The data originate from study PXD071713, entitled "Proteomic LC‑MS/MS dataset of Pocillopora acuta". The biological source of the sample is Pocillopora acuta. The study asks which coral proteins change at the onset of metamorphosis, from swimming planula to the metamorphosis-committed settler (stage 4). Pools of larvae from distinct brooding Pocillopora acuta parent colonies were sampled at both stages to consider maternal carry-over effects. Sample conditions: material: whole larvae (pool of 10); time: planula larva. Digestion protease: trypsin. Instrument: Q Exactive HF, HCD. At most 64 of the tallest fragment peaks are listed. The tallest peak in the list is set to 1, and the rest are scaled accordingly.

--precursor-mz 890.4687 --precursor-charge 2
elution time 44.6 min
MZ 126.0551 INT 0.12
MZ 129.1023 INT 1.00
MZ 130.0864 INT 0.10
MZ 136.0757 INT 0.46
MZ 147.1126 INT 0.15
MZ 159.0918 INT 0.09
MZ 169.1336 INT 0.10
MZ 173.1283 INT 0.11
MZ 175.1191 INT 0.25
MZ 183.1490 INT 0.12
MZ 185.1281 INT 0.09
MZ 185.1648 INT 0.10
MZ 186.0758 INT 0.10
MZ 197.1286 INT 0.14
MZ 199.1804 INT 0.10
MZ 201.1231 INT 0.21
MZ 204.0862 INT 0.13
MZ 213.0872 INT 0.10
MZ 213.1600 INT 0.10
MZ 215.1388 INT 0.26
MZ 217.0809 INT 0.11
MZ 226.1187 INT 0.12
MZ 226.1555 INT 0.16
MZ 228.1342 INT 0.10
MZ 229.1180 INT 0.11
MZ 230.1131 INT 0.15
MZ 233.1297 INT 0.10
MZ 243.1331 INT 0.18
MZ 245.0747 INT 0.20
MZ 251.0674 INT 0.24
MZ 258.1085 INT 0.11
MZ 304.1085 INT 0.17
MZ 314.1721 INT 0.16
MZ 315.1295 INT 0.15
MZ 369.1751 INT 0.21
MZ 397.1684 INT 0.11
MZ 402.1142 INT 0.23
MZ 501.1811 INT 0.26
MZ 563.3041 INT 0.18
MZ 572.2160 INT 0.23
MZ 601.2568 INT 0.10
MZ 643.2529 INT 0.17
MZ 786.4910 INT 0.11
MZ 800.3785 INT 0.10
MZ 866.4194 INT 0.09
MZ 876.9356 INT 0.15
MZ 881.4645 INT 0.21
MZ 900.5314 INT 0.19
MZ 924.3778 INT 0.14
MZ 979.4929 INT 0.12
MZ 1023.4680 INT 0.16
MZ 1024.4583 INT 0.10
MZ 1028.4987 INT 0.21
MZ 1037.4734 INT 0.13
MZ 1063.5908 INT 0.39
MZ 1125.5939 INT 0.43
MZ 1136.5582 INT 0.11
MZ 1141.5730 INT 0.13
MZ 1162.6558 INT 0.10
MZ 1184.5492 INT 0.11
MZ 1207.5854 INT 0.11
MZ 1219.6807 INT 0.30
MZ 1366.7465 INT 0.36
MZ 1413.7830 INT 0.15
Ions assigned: 175.1191 y1 +R, 786.4910 y8, 900.5314 y9 +N, 1063.5908 y10 +Y, 1162.6558 y11 +V, 1219.6807 y12 +G, 1366.7465 y13 +F, 258.1085 b2 +QE, 315.1295 b3 +G, 397.1684 b4-NH3, 601.2568 b6-NH3, 230.1131 a2, 881.4645 prec-H2O 2+, 136.0757 immonium Y
Ranked matches: {"QEGVFGVYNGLSAGLLR": 0.99}
PTMs: none
Calculated monoisotopic mass: 1778.9315 Da
Precursor error: -4.9 ppm
Intensity explained: 26%
Backbone bonds with an ion: 9 of 16
Precursor neutral mass: 1778.923 Da
Order taken from the database: Q1-E2, G10-L16